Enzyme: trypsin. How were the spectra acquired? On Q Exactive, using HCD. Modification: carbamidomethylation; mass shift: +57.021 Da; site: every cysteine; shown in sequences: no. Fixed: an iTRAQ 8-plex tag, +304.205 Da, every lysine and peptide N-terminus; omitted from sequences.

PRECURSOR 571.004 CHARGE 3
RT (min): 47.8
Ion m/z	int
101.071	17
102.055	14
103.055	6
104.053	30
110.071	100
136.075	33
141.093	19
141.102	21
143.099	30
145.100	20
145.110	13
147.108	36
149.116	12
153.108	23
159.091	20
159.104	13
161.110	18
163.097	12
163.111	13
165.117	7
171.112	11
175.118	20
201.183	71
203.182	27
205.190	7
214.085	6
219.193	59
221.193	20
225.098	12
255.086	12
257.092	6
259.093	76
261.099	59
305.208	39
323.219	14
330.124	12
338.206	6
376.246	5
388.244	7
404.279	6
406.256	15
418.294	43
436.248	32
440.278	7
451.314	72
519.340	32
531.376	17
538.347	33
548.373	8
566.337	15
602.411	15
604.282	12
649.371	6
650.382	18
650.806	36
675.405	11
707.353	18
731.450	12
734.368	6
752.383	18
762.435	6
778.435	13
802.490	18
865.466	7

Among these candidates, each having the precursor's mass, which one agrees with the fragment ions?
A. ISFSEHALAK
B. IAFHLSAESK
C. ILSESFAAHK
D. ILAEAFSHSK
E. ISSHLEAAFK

Best fit: D
b and y ions matched in the spectrum: 2 for A, 3 for B, 3 for C, 10 for D and 2 for E.

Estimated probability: 0.99
Assignments: E immonium (102.06) | H immonium (110.07) | whole tag (305.21) | y3^2+ (338.21) | b1 (418.29) | y1 (451.31) | b2 (531.38) | y2 (538.35) | b3 (602.41) | y3 (675.41) | b4 (731.45) | y4 (762.44) | b5 (802.49)